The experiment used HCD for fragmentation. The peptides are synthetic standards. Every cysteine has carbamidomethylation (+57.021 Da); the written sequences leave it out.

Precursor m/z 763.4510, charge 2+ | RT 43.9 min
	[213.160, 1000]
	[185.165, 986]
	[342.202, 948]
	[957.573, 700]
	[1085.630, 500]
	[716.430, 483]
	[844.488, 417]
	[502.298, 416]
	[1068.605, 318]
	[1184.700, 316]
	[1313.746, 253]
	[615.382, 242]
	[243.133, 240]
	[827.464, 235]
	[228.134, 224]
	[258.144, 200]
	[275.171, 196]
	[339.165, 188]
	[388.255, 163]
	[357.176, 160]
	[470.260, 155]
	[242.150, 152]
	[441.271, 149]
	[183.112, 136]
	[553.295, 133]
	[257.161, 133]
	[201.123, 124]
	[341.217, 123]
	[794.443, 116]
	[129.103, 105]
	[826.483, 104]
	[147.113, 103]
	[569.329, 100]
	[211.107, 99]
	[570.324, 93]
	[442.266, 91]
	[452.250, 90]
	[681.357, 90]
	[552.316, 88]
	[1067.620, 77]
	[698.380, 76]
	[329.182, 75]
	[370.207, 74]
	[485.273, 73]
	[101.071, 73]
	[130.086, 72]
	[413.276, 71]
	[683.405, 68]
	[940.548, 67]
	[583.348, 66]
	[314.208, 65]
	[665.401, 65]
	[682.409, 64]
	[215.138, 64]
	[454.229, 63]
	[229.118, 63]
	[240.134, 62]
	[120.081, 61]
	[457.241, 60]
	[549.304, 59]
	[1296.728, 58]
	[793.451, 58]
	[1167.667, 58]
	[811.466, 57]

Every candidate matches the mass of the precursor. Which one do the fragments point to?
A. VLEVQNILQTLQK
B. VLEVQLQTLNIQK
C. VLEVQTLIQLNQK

B, which is VLEVQLQTLNIQK. For the b and y ions, the match counts are 11 for A, 16 for B and 11 for C.

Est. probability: 99%
Matched peaks:
Imm-Q	101.071
y1-H2O	129.103
y1-NH3	130.086
y1	147.113
a2	185.165
internal EV-CO	201.123
internal EV-H2O	211.107
b2	213.160
internal TL	215.138
internal VQ	228.134
internal EV	229.118
internal QL	242.150
internal LE	243.133
y2-H2O	257.161
y2-NH3	258.144
y2	275.171
a3	314.208
internal TLN	329.182
internal EVQ-H2O	339.165
internal VQL	341.217
b3	342.202
internal EVQ	357.176
internal QLQ	370.207
y3	388.255
a4	413.276
b4	441.271
internal TLNI	442.266
internal QTLN	457.241
internal LEVQ	470.260
y4-NH3	485.273
y4	502.298
b5	569.329
y5	615.382
b6	682.409
y6	716.430
b7-NH3	793.451
y7-H2O	826.483
y7-NH3	827.464
y7	844.488
y8-NH3	940.548
y8	957.573
y9-H2O	1067.620
y9-NH3	1068.605
y9	1085.630
y10-NH3	1167.667
y10	1184.700
y11	1313.746